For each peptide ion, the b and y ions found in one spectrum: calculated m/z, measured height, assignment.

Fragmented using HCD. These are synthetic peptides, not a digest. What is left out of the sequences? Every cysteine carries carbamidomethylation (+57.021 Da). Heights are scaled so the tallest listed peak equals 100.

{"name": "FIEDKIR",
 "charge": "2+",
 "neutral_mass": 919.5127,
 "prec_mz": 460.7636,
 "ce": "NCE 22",
 "mz": [175.119, 261.160, 330.687, 387.229, 390.202, 416.298, 531.325, 660.367, 773.452],
 "I": [4, 35, 13, 26, 4, 13, 17, 100, 9],
 "assignment": ["y(1)", "b(2)", "y(5)++", "y(6)++", "b(3)", "y(3)", "y(4)", "y(5)", "y(6)"]}

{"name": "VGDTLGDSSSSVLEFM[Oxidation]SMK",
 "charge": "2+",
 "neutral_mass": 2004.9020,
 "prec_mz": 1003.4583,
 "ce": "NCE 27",
 "mz": [147.113, 272.124, 365.185, 373.172, 486.256, 512.221, 543.277, 658.304, 659.289, 788.332, 901.416, 1087.516, 1174.548, 1261.580, 1348.612, 1463.639, 1494.696, 1520.661],
 "I": [17, 13, 14, 23, 20, 31, 16, 21, 45, 41, 49, 29, 29, 41, 31, 30, 17, 100],
 "assignment": ["y(1)", "b(3)", "y(3)", "b(4)", "b(5)", "y(4)", "b(6)", "b(7)", "y(5)", "y(6)", "y(7)", "y(9)", "y(10)", "y(11)", "y(12)", "y(13)", "b(15)", "y(14)"]}

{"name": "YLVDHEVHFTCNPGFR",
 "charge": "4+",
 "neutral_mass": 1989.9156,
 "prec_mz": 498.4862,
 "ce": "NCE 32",
 "mz": [175.119, 238.634, 277.155, 322.187, 379.209, 414.536, 476.262, 497.243, 500.898, 539.241, 570.777, 572.263, 590.305, 609.958, 621.301, 628.309, 701.316, 750.335, 750.844, 757.352, 758.338, 808.357, 835.375, 851.383, 856.420, 993.479, 998.451],
 "I": [15, 54, 24, 13, 56, 1, 100, 20, 2, 2, 7, 4, 5, 1, 12, 3, 6, 6, 1, 5, 7, 2, 1, 4, 7, 6, 2],
 "assignment": ["y(1)", "y(4)++", "b(2)", "y(2)", "y(3)", "b(10)+++", "y(4)", "b(8)++", "y(12)+++", "y(13)+++", "b(9)++", "y(14)+++", "y(5)", "y(15)+++", "b(10)++", "b(5)", "b(11)++", "y(6)", "y(12)++", "b(6)", "b(12)++", "y(13)++", "b(14)++", "y(7)", "b(7)", "b(8)", "y(8)"]}

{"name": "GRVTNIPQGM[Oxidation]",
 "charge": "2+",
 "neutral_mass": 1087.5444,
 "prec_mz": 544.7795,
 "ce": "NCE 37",
 "mz": [166.053, 214.130, 223.075, 321.190, 351.133, 369.716, 414.246, 448.186, 528.289, 561.270, 641.373, 738.426, 866.484, 923.506],
 "I": [46, 7, 56, 1, 8, 1, 5, 70, 100, 2, 82, 3, 25, 9],
 "assignment": ["y(1)", "b(2)", "y(2)", "b(6)++", "y(3)", "b(7)++", "b(4)", "y(4)", "b(5)", "y(5)", "b(6)", "b(7)", "b(8)", "b(9)"]}